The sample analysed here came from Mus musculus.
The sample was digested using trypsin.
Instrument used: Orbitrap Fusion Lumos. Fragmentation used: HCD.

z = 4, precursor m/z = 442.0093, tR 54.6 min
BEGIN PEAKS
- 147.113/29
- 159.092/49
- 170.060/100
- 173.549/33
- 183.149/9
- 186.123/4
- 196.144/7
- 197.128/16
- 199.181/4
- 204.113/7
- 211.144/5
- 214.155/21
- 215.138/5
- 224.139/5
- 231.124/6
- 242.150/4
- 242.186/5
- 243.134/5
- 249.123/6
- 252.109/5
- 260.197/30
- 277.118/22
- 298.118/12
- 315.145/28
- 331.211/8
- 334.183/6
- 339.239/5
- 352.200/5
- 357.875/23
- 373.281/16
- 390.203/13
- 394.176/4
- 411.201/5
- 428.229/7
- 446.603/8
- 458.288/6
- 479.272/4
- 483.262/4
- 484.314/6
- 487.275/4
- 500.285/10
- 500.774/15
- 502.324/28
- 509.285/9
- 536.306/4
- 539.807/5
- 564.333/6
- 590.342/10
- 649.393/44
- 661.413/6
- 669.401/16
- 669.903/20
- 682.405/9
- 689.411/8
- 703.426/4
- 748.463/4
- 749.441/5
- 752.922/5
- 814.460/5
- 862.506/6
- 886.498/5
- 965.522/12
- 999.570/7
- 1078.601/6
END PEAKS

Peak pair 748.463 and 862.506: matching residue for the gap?
The gap comes to 114.043. The residue that fits is asparagine (N), residue mass 114.043.

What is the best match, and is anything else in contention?
WQIPIKHNVFEILK
Assignment confidence: 0.99
Alternatives: none found

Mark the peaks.
159.092 -> W immonium, 649.393 -> y5, 260.197 -> y2, 147.113 -> y1, 502.324 -> y4, 315.145 -> b2, 277.118 -> int(FE), 214.155 -> int(QI-CO), 669.903 -> y11++ M+1, 669.401 -> y11++, 373.281 -> y3, 500.774 -> b8-NH3++, 390.203 -> int(FEI), 298.118 -> b2-NH3, 500.285 -> y8++, 590.342 -> int(PIKHN), 509.285 -> b8++, 183.149 -> int(IP-CO), 446.603 -> y11+++, 689.411 -> int(PIKHNV), 999.570 -> y8, 428.229 -> b3, 249.123 -> int(FE-CO), 564.333 -> y9++, 484.314 -> y4-H2O, 862.506 -> y7, 749.441 -> b6-NH3, 886.498 -> b7-NH3, 215.138 -> int(EI-CO), 339.239 -> int(PIK), 252.109 -> int(HN), 411.201 -> b3-NH3, 242.186 -> y2-H2O, 211.144 -> int(IP), 243.134 -> int(EI), 748.463 -> y6, 479.272 -> int(KHNV), 242.150 -> int(QI)

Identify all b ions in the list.
b2, b3 and b8.

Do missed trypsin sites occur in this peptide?
1 skipped, after K6.

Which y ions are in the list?
y1, y2, y3, y4, y5, y6, y7, y8, y9 and y11.